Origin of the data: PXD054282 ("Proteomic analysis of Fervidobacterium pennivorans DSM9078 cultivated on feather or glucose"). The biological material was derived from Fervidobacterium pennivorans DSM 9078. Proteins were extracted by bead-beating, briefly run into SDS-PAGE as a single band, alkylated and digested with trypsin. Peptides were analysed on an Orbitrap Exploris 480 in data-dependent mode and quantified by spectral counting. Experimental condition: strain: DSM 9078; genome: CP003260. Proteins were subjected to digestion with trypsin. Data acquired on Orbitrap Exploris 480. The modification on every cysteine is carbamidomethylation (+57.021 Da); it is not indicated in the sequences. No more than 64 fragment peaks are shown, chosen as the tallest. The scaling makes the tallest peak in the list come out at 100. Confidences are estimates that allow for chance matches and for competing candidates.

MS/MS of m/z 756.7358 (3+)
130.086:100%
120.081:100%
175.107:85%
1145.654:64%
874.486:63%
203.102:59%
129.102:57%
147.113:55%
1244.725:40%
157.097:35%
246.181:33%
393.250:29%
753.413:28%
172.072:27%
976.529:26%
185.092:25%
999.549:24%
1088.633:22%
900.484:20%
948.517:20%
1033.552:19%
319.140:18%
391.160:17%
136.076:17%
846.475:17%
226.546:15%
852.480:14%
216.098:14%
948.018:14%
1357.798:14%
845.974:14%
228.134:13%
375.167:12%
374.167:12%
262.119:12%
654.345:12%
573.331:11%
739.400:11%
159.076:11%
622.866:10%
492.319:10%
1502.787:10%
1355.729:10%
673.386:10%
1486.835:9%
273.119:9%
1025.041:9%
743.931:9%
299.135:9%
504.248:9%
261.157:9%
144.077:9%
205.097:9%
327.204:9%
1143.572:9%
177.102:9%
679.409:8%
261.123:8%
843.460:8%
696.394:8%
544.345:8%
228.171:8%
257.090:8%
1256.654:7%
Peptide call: TTNGFGGFEIVGPKEEIVFVK
Estimated confidence: 99%
Elemental formula: C106H162N24O31
Theoretical neutral mass: 2267.1838 Da
Error: +0.8 ppm
Matched intensity: 79%
Cleavages seen: 14 of 20
Order not fixed by the main ion series: G7-F8, P13-I17
Peak labels: 147.113 -> y1, 246.181 -> y2, 393.250 -> y3, 492.319 -> y4, 1088.633 -> y9, 1145.654 -> y10, 573.331 -> y10(2+), 1244.725 -> y11, 622.866 -> y11(2+), 1357.798 -> y12, 679.409 -> y12(2+), 743.931 -> y13(2+), 845.974 -> y15(2+), 874.486 -> y16(2+), 948.018 -> y17(2+), 976.529 -> y18(2+), 1033.552 -> y19(2+), 203.102 -> b2, 374.167 -> b4, 129.102 -> y1-18, 130.086 -> y1-17, 228.171 -> y2-18, 1025.041 -> y19-17(2+), 185.092 -> b2-18, 299.135 -> b3-18, 175.107 -> a2, 144.077 -> NG-28 internal, 157.097 -> VG internal, 172.072 -> NG internal, 177.102 -> GF-28 internal, 205.097 -> GF internal, 216.098 -> TN internal, 262.119 -> GFG internal, 273.119 -> TNG internal, 319.140 -> NGF internal, 391.160 -> GGFE internal, 696.394 -> PKEEIV internal, 120.081 -> imm(F), 846.475 -> y15(2+) iso1, 948.517 -> y17(2+) iso1